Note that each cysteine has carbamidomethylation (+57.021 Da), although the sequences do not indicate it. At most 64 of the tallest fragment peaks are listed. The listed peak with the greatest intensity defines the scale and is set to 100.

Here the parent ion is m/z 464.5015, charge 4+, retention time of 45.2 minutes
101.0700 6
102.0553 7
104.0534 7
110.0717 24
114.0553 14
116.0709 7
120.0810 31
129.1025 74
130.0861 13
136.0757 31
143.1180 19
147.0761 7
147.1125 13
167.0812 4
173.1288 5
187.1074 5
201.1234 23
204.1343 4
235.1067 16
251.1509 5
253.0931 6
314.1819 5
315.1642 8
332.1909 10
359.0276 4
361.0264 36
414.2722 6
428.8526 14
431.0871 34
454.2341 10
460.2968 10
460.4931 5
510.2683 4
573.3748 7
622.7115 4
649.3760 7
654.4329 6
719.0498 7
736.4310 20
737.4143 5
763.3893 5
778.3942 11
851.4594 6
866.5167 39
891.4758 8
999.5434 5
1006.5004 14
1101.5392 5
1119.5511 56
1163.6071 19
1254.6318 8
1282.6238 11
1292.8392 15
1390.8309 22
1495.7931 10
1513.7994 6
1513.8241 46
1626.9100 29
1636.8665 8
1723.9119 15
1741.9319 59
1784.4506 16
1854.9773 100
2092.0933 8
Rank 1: [Acetyl]-ADLHRQLQDYLKQGK
Confidence: 0.99
Mods: acetylation on the N-terminus
Formula: C81H131N25O25
Calculated monoisotopic mass: 1853.9748 Da
Precursor error: +1.1 ppm
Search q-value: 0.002
Precursor neutral mass: 1853.977 Da
Order not fixed by the main ion series: H4-Q6, L7-Q8
Fragment annotation: y_1 at 147.1125, y_2 at 204.1343, y_3 at 332.1909, y_4 at 460.2968, y_5 at 573.3748, y_6 at 736.4310, y_7 at 851.4594, y_12 at 1513.8241, y_13 at 1626.9100, y_14 at 1741.9319, b_1 at 114.0553, b_6 at 763.3893, b_9 at 1119.5511, b_10 at 1282.6238, y_1-H2O at 129.1025, y_1-NH3 at 130.0861, y_2-NH3 at 187.1074, y_3-H2O at 314.1819, y_3-NH3 at 315.1642, y_12-H2O at 1495.7931, y_14-H2O at 1723.9119, b_9-H2O at 1101.5392, prec at 1854.9773, imm. Q at 101.0700, imm. H at 110.0717, imm. Y at 136.0757

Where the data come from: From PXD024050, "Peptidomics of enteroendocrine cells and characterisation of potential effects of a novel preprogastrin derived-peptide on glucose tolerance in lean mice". The biological source of the sample is Mus musculus. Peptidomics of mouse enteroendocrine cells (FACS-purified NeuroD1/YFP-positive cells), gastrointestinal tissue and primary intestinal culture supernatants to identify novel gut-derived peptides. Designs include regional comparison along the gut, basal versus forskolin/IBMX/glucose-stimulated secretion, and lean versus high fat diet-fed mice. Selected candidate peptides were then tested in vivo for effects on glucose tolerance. Data were acquired on peptides that had not been treated with a protease. Acquired on Q Exactive.